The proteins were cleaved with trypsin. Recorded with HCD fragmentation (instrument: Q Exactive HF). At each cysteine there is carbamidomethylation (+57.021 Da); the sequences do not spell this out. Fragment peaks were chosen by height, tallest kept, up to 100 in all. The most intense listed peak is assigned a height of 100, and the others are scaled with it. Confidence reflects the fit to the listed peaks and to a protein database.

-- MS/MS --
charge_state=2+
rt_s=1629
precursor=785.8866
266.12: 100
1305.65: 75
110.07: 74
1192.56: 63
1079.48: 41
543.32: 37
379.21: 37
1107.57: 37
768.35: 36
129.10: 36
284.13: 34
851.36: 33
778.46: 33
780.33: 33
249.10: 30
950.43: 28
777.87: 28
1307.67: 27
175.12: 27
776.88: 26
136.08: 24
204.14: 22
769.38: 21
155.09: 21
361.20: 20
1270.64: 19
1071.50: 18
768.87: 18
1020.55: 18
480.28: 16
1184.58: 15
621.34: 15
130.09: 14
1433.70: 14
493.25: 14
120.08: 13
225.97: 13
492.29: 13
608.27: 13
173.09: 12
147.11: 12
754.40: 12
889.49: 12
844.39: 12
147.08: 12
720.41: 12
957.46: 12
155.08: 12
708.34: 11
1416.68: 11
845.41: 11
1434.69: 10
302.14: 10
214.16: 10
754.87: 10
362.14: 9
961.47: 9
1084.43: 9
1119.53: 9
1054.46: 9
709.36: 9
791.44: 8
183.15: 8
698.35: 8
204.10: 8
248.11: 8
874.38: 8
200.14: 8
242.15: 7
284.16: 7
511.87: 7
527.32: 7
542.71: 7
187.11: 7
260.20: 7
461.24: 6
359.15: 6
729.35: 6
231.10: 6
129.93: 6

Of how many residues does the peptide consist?
A total of 14 residues.

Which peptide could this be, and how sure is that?
1) HQIIEVAGDDNFGR (prob. 99%)

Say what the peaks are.
266.12: b2+
1305.65: y12+
110.07: imm. H
1192.56: b11+
1079.48: y10+
379.21: b3+
851.36: y8+
780.33: y7+
249.10: b2-NH3+
950.43: y9+
175.12: y1+
776.88: prec-H2O++
361.20: b3-H2O+
621.34: b5+
1433.70: y13+
493.25: y4+
120.08: imm. F
492.29: b4+
608.27: y5+
720.41: b6+
708.34: y13-H2O++
1416.68: y13-NH3+
214.16: int(QI-CO)
791.44: b7+
248.11: b2-H2O+
242.15: int(QI)

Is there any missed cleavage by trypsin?
Count: 0.